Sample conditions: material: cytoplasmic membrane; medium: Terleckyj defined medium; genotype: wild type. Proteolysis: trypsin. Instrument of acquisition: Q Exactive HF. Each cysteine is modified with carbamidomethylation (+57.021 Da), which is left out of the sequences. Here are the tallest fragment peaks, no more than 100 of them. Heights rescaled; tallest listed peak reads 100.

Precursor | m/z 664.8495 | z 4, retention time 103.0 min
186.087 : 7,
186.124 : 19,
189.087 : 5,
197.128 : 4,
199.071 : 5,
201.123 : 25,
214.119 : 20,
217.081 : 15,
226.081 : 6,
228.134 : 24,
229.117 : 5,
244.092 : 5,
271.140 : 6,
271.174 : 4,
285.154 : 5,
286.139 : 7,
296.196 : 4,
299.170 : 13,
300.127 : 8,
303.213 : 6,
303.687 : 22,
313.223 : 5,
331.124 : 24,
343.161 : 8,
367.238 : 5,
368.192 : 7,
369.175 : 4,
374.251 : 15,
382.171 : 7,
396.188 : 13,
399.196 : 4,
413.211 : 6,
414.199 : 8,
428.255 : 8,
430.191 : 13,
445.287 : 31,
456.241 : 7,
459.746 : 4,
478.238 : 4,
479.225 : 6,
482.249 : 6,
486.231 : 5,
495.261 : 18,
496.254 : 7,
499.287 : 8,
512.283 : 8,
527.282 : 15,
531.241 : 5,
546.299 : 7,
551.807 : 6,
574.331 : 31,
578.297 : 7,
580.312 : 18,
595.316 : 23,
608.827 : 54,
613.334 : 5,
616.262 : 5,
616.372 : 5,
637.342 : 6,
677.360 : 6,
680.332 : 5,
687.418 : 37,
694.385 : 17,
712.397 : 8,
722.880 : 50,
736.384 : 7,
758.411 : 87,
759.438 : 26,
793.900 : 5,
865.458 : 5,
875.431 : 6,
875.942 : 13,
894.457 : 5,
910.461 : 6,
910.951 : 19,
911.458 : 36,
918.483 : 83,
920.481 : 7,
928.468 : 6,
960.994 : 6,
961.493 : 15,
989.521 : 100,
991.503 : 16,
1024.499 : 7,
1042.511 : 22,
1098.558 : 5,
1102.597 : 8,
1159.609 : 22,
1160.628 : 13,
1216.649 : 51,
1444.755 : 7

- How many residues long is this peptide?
  26 residues in total.

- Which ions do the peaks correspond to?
  303.21 = y2, 374.25 = y3, 445.29 = y4, 574.33 = y5, 687.42 = y6, 918.48 = y8, 459.75 = y8(2+), 989.52 = y9, 495.26 = y9(2+), 1102.60 = y10, 551.81 = y10(2+), 1159.61 = y11, 580.31 = y11(2+), 1216.65 = y12, 608.83 = y12(2+), 1444.76 = y14, 722.88 = y14(2+), 482.25 = y14(3+), 758.41 = y15(2+), 214.12 = b2, 271.14 = b3, 399.20 = b4, 512.28 = b5, 613.33 = b6, 712.40 = b7, 928.47 = b9, 1042.51 = b10, 428.26 = y4-NH3, 920.48 = y18-H2O(2+), 382.17 = b4-NH3, 595.32 = b6-H2O, 694.39 = b7-H2O, 910.46 = b9-H2O, 911.46 = b9-NH3, 1024.50 = b10-H2O, 186.12 = a2, 186.09 = internal GQ, 189.09 = internal SE-CO, 199.07 = internal SE-H2O, 201.12 = internal TV, 217.08 = internal SE, 226.08 = internal EN-H2O, 228.13 = internal LGG, 229.12 = internal DL, 244.09 = internal EN, 271.17 = internal AAK, 285.15 = internal NVA, 286.14 = internal VAD, 299.17 = internal GQL, 300.13 = internal NGQ, 331.12 = internal SEN, 343.16 = internal ENV, 413.21 = internal NGQL, 414.20 = internal ENVA, 430.19 = internal VSEN

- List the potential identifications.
  VNGQLTVSENVADLGGLACALEAAKR
Estimated probability: 99%

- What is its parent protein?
  Endopeptidase (IGS65_006990, A0AAX1K123), residues 531 to 556 (other genes whose proteins hold it: 1).

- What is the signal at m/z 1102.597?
  m/z 1102.597 is identified as y10, representing the last 10 residues (LACALEAAKR), charge 1+.

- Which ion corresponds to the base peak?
  Peak at m/z 989.521, assigned y9: the last 9 residues (ACALEAAKR), charge 1+.